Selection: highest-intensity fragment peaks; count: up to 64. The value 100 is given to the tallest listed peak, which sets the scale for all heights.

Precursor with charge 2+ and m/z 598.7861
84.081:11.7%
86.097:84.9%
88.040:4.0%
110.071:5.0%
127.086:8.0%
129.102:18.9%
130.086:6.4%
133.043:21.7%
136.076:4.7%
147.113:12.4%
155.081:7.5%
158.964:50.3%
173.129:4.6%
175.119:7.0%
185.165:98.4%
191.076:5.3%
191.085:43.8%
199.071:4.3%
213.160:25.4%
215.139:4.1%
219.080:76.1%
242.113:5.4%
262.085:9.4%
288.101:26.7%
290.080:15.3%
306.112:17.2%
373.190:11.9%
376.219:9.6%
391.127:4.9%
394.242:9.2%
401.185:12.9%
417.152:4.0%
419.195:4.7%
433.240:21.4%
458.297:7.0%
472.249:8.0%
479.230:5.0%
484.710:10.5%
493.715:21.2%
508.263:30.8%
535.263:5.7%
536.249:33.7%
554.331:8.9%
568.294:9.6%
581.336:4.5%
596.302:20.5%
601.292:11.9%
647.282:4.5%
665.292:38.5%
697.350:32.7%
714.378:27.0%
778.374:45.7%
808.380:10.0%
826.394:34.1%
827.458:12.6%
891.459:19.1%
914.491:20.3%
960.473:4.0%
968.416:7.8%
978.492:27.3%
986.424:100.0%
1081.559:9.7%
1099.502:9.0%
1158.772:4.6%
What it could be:
- M(ox)ASIIEGGM(ox)QK (confidence 99%)
Precursor error: -0.0 ppm
Explained intensity: 48%
Backbone bonds with an ion: 7 of 10
Residues whose order the peaks leave open: M1-A2, G8-Q10
Fragment assignments:
K-NH3 immonium 84.08
L/I immonium 86.10
y(1)-H2O 129.10
y(1)-NH3 130.09
y(1) 147.11
b(2)-CH4SO 155.08
a(2) 191.09
b(2) 219.08
b(3)-CH4SO 242.11
internal-GGM(ox) 262.09
b(3)-H2O 288.10
b(3) 306.11
internal-EGGM(ox) 391.13
b(4)-H2O 401.19
b(4) 419.20
y(5)-CH4SO 472.25
y(4) 479.23
y(5) 536.25
y(6)-CH4SO 601.29
y(6)-H2O 647.28
y(6) 665.29
y(7)-CH4SO 714.38
y(7) 778.37
y(8)-CH4SO 827.46
y(8) 891.46
y(9)-CH4SO 914.49
y(9)-H2O 960.47
y(9) 978.49

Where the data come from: The sample was sourced from Nitrososphaera viennensis EN76. The sample: strain: EN76; material: membrane fraction; medium: freshwater medium with ammonium chloride and pyruvate; setting: continuous bioreactor culture; extract: n-dodecyl-beta-D-maltoside solubilised membrane proteins, gel bands. Digestion was done with trypsin. The peptides were measured on Q Exactive HF. Note that fragments of known charge are reported as if singly charged.